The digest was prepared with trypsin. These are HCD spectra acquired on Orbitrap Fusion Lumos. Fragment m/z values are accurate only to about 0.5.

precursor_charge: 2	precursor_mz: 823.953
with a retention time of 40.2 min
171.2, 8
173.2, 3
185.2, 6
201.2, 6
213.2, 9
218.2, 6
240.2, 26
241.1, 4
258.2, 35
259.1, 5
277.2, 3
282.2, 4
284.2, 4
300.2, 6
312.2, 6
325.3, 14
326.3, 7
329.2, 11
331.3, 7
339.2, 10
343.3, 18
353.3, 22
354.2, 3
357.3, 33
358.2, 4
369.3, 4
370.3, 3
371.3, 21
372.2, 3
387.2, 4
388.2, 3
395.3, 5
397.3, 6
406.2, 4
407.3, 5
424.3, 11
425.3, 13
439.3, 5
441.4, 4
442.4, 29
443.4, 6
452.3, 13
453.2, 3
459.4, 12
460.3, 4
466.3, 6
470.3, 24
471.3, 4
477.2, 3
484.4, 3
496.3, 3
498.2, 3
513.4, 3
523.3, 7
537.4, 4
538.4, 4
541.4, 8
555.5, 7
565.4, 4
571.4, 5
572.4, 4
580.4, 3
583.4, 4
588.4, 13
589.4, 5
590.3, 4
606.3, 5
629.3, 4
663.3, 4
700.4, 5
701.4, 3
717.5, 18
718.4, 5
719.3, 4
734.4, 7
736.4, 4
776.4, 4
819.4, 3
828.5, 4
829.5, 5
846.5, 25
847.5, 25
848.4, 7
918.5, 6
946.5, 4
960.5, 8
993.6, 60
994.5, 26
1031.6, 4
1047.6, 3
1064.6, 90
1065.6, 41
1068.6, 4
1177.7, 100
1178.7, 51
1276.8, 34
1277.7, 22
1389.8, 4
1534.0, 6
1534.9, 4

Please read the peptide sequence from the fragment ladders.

The precursor at m/z 823.953, charge 2+, has a neutral mass of 1645.891 Da.

We read the y series from the C-terminus, starting from water plus a proton (19.018):
y2 218.2: +199.2 = a gap that could be A + K/Q
y3 331.3: +113.1 = L/I
y4 459.4: +128.1 = K/Q
y5 588.4: +129.0 = E
y6 717.5: +129.1 = E
y7 846.5: +129.0 = E
y8 993.6: +147.1 = F
y9 1064.6: +71.0 = A
y10 1177.7: +113.1 = L/I
y11 1276.8: +99.1 = V
y12 1389.8: +113.0 = L/I
y14 1534.0: +144.2 = a gap that could be G + S
How far from the last y ion to MH+? 112.9 = L/I

In the b series, reading runs from the N-terminus and begins at a proton (1.007):
b2 171.2: +170.2 = a gap that could be A + V, or G + L/I
b3 258.2: +87.0 = S
b4 371.3: +113.1 = L/I
b5 470.3: +99.0 = V
b6 583.4: +113.1 = L/I

From b 171.2, y 1534.0 and the neutral mass: 57.3 = G

The steps fix LGSLVLAFEEE(K/Q)L<199.2>, where a mass stands for residues that they leave open. Each L may be isoleucine.

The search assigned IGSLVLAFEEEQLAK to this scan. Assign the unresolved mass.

AK weighs 199.132, for the gap of 199.2.
Its calculated mass is 1645.893 Da, and the precursor gives 1645.891.

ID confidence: almost certain, 99%
Peak identities:
  171.2 b(2)
  201.2 y(2)-NH3
  218.2 y(2)
  240.2 b(3)-H2O
  258.2 b(3)
  331.3 y(3)
  343.3 a(4)
  353.3 b(4)-H2O
  354.2 b(4)-H2O M+1
  371.3 b(4)
  372.2 b(4) M+1
  441.4 y(4)-H2O
  442.4 a(5)
  452.3 b(5)-H2O
  453.2 b(5)-H2O M+1
  459.4 y(4)
  460.3 y(4) M+1
  470.3 b(5)
  471.3 b(5) M+1
  555.5 a(6)
  565.4 b(6)-H2O
  571.4 y(5)-NH3
  583.4 b(6)
  588.4 y(5)
  700.4 y(6)-NH3
  717.5 y(6)
  718.4 y(6) M+1
  828.5 y(7)-H2O
  829.5 y(7)-NH3
  846.5 y(7)
  993.6 y(8)
  994.5 y(8) M+1
  1047.6 y(9)-NH3
  1064.6 y(9)
  1065.6 y(9) M+1
  1177.7 y(10)
  1178.7 y(10) M+1
  1276.8 y(11)
  1277.7 y(11) M+1
  1389.8 y(12)
  1534.0 y(14)
  1534.9 y(14) M+1